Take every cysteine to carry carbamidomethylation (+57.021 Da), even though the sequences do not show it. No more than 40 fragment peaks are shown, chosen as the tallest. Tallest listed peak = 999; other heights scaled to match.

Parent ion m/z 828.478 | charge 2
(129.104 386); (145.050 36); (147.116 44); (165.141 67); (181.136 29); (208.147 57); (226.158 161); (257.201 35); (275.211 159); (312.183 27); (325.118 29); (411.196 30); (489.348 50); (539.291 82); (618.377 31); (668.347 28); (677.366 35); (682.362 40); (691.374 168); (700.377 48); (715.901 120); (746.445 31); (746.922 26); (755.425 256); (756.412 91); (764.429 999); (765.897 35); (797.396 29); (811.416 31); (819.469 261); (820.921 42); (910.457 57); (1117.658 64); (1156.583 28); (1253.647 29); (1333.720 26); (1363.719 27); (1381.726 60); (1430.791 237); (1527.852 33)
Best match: KPPTDEELKETIKK
Est. probability: 0.99
Modified residues: none; Calculated monoisotopic mass: 1654.9142 Da; Organism: Homo sapiens; Neutral mass: 1654.941 Da
Labelled peaks:
m/z 129.104: y1-H2O+
m/z 147.116: y1+
m/z 208.147: b2-H2O+
m/z 226.158: b2+
m/z 257.201: y2-H2O+
m/z 275.211: y2+
m/z 411.196: int. PPTD
m/z 489.348: y4+
m/z 539.291: b5+
m/z 668.347: b6+
m/z 682.362: b12-H2O++
m/z 691.374: b12++
m/z 715.901: y12++
m/z 746.922: b13-NH3++
m/z 755.425: b13++
m/z 764.429: y13++
m/z 819.469: precursor-H2O++
m/z 910.457: b8+
m/z 1117.658: y9+
m/z 1333.720: y11+
m/z 1363.719: b12-H2O+
m/z 1381.726: b12+
m/z 1430.791: y12+
m/z 1527.852: y13+

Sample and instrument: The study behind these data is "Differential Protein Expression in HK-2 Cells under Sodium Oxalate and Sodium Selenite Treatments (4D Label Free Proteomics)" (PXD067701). Biological source: Homo sapiens. Sample conditions: strain: HK-2; material: cells. The digesting enzyme was trypsin. Fragmentation: HCD; instrument: Q Exactive.